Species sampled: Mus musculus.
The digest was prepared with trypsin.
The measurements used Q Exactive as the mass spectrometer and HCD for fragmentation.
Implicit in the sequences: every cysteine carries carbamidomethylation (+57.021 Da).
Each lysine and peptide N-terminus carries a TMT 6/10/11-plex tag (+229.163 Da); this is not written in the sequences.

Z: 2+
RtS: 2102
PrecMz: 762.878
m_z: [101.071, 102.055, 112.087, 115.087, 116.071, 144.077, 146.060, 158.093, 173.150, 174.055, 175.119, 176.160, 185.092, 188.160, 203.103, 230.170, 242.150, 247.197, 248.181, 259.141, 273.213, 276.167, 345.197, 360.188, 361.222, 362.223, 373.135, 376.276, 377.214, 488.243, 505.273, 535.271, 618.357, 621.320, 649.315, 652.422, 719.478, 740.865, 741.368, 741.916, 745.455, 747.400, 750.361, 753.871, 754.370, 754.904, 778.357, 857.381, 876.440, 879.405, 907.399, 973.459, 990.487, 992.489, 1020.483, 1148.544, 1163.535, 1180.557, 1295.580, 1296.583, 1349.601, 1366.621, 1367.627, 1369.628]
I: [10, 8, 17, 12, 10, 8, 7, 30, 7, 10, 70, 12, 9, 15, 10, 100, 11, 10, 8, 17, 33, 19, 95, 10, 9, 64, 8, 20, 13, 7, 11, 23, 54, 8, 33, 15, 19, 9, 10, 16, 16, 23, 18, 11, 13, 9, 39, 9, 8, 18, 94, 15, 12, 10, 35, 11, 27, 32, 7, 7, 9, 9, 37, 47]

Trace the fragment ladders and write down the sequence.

In neutral form, the 2+ precursor at m/z 762.878 has a mass of 1523.741 Da.

Series: y; read from: C-terminus; start: water plus a proton (19.018):
y1 175.119: +156.101 = R
y2 276.167: +101.048 = T
y3 377.214: +101.047 = T
y4 505.273: +128.059 = Q
y5 618.357: +113.084 = L/I
y6 747.400: +129.043 = E
y7 876.440: +129.040 = E
y8 990.487: +114.047 = N
y9 1180.557: +190.070 = W(+3.99)
What remains between the final y ion and the whole peptide (MH+)? 344.19 = D with the terminal +229.16

The b series is read from the N-terminus and starts from a proton (1.007):
b1 345.197: +344.190 = D with the terminal +229.16
b2 535.271: +190.074 = W(+3.99)
b3 649.315: +114.044 = N
b4 778.357: +129.042 = E
b5 907.399: +129.042 = E
b6 1020.483: +113.084 = L/I
b7 1148.544: +128.061 = Q
Interval from the last b ion to the full peptide (MH+ less H2O): 358.19 = unidentified residues

The peptide assignment is DW[Trp->Kynurenin]NEELQTTR, for which the calculated mass is 1523.742 Da. These steps cannot tell L from I.

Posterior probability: 90%
Peak annotations: 175.119 is y1, 276.167 is y2, 377.214 is y3, 505.273 is y4, 618.357 is y5, 747.400 is y6, 876.440 is y7, 990.487 is y8, 1180.557 is y9, 345.197 is b1, 535.271 is b2, 649.315 is b3, 778.357 is b4, 907.399 is b5, 1020.483 is b6, 1148.544 is b7, 158.093 is y1-NH3, 259.141 is y2-NH3, 360.188 is y3-NH3, 488.243 is y4-NH3, 973.459 is y8-NH3, 1163.535 is y9-NH3, 621.320 is a3, 750.361 is a4, 879.405 is a5, 992.489 is a6, 753.871 is prec-H2O^2, 754.370 is prec-NH3^2, 185.092 is int. TT-H2O, 203.103 is int. TT, 242.150 is int. LQ, 373.135 is int. NEE, 101.071 is Imm-Q, 102.055 is Imm-E, 112.087 is Imm-R-NH3, 230.170 is tag ion